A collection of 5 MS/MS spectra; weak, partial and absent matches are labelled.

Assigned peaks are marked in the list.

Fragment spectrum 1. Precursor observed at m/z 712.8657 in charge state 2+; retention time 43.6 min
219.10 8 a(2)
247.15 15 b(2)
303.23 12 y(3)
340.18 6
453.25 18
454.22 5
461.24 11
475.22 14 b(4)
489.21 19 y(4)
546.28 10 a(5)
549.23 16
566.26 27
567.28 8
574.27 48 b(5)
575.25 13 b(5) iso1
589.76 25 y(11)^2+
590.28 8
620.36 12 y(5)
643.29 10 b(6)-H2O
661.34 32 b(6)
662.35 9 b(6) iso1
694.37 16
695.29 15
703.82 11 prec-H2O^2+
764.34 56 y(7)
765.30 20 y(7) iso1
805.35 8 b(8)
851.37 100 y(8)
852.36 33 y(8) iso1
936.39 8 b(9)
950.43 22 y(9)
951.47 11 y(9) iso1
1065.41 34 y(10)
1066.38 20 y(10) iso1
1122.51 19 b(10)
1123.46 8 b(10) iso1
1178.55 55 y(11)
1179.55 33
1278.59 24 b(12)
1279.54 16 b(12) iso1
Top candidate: FVIDVSGSMWGVK - 99%

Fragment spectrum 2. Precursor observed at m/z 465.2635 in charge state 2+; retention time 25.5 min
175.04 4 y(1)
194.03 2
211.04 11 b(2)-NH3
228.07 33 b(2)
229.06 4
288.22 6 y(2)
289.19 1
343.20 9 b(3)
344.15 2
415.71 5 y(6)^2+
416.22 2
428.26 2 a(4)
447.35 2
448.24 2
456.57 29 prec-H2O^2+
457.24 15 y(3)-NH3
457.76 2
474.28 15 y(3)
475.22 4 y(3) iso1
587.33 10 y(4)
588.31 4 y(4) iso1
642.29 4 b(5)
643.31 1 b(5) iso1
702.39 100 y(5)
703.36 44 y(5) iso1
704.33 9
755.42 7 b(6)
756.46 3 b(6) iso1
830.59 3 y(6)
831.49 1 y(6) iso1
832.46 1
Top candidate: VQDLWLR - 99%

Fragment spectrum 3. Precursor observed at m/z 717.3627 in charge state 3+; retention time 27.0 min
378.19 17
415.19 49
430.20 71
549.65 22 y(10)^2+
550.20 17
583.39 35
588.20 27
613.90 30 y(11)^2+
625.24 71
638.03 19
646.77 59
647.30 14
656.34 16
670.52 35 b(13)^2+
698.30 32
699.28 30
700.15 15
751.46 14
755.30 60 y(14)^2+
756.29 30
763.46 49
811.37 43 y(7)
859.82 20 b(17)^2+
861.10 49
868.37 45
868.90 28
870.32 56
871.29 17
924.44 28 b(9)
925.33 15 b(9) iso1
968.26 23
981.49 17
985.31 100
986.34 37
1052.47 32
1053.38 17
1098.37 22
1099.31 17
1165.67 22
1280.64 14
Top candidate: FATYSALIGESQAGGQHRTR - 45%

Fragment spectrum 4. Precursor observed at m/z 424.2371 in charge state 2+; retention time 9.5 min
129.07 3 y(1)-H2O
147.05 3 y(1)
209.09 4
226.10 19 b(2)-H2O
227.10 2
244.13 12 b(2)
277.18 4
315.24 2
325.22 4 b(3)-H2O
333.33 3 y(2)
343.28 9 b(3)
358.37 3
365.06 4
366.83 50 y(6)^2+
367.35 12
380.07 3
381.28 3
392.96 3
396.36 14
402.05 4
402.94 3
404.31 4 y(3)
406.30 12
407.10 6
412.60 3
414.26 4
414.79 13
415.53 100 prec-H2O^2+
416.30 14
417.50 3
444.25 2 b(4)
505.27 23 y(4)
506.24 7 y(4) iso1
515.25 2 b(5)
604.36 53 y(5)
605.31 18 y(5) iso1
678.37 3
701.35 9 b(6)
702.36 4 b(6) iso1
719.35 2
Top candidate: DKVTAWK - 90%

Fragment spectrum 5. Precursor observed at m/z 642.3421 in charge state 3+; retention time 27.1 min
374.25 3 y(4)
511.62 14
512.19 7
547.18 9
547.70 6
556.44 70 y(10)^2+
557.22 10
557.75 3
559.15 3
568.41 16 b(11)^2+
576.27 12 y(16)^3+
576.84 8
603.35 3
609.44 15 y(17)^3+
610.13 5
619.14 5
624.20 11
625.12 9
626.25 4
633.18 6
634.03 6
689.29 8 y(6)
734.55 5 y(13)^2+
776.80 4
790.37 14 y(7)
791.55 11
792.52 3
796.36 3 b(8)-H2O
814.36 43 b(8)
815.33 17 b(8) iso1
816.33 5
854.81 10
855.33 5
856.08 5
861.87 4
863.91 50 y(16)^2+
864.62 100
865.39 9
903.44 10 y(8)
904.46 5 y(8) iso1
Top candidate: VVGSDLKDAHLTWEVAGK - 99%

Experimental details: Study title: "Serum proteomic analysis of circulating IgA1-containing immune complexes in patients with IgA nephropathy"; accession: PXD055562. The sample derives from Homo sapiens. Cleaved with trypsin. Mass spectrometer: LTQ Orbitrap Velos. Fragments were measured at unit resolution, so match them within 0.5 m/z.